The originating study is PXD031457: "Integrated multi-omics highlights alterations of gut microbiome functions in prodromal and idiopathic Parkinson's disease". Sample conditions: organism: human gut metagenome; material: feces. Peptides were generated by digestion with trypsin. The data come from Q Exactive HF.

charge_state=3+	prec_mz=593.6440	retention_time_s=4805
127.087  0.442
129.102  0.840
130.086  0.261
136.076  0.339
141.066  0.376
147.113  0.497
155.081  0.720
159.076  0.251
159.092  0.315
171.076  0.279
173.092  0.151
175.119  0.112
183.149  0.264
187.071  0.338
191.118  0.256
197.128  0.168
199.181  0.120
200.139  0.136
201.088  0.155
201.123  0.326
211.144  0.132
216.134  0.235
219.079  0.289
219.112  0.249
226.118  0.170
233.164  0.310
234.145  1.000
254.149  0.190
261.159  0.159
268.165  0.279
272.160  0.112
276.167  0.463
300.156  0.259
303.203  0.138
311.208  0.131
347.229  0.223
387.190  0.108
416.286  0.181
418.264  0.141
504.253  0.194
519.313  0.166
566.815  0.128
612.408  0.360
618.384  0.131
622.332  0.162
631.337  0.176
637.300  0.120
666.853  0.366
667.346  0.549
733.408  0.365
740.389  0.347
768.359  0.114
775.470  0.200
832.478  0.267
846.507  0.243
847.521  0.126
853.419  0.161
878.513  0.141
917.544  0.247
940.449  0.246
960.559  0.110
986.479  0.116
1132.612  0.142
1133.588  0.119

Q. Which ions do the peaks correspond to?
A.
  129.10 y1-H2O
  130.09 y1-NH3
  147.11 y1
  159.08 a2
  187.07 b2
  201.12 y4-NH3^2+
  216.13 y2-H2O
  234.15 y2
  272.16 a3
  300.16 b3
  347.23 y3
  387.19 internal-DVTA
  418.26 y4
  519.31 y5
  566.82 y11^2+
  618.38 y6
  622.33 y12-H2O^2+
  631.34 y12^2+
  666.85 y13^2+
  733.41 y7
  740.39 y14^2+
  832.48 y8
  1132.61 y11

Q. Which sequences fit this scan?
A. ADIFAEGDKVDVTAISK, confident

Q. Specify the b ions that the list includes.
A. b2 and b3.

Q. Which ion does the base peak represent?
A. m/z 234.145 is due to y2, that is, the last 2 residues (SK), charge 1+.